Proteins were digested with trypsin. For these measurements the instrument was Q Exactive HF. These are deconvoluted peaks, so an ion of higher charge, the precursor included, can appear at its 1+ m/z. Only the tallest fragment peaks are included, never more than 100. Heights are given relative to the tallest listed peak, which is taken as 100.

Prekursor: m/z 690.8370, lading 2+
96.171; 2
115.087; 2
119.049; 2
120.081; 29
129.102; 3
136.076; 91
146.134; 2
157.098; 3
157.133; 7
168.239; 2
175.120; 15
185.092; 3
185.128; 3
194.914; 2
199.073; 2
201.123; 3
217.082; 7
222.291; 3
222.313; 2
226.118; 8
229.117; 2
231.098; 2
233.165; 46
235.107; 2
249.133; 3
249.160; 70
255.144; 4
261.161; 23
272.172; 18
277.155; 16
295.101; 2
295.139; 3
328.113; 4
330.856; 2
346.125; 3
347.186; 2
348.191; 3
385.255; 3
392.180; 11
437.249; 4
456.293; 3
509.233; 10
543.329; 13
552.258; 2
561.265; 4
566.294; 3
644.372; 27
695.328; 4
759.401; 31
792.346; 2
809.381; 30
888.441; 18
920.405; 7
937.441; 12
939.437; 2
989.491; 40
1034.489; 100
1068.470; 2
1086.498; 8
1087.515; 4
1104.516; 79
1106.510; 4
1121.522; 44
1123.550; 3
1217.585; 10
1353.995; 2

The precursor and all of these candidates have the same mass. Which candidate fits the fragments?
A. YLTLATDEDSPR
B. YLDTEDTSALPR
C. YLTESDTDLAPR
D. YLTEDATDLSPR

Answer: B

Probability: 99%
Marked peaks: 175.12 y1 | 272.17 y2 | 385.26 y3 | 456.29 y4 | 543.33 y5 | 644.37 y6 | 759.40 y7 | 888.44 y8 | 989.49 y9 | 1104.52 y10 | 277.16 b2 | 392.18 b3 | 255.14 y2-NH3 | 1086.50 y10-H2O | 249.16 a2 | 157.13 int(AL-CO) | 185.13 int(AL) | 199.07 int(DT-H2O) | 201.12 int(LD-CO) | 217.08 int(DT) | 229.12 int(LD) | 231.10 int(TE) | 328.11 int(DTE-H2O) | 346.13 int(DTE) | 136.08 immonium Y